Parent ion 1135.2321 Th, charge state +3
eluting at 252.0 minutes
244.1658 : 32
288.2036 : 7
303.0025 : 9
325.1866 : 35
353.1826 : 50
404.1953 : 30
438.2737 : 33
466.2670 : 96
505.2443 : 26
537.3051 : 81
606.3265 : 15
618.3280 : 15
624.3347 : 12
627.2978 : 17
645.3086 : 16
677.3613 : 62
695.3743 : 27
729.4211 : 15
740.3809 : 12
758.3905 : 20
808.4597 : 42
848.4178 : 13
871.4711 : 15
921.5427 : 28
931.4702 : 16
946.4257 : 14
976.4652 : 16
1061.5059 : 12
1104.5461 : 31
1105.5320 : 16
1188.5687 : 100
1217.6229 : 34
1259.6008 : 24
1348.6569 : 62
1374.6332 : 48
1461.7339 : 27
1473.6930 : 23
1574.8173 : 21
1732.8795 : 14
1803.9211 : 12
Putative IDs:
* EDLSSIILLSEEDLQMLVDAPC(+57.02)SDLAQELR at M+1 0.90
PTMs: carbamidomethylation on C22 | Calculated monoisotopic mass: 3401.6582 Da | Explained intensity: 27% | Bond coverage: 10 of 29 | Organism: Homo sapiens | Observed mass: 3402.674 Da (M+1 peak) | Order not fixed by the main ion series: E1-I6, L9-L17, P21-C22, S23-D24, L25-E28, L29-R30
Peak annotations:
288.2036: y2
729.4211: y6
931.4702: y8
1188.5687: y10
1259.6008: y11
1374.6332: y12
1473.6930: y13
645.3086: b6
758.3905: b7
871.4711: b8
627.2978: b6-H2O
740.3809: b7-H2O

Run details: Biological source: Homo sapiens. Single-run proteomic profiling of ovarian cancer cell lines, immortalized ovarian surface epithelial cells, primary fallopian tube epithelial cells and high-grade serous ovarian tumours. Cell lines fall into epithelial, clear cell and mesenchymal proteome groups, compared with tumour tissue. The sample: material: cell line; strain: OVCAR5. Proteins were subjected to digestion with trypsin. Fragmentation technique: HCD.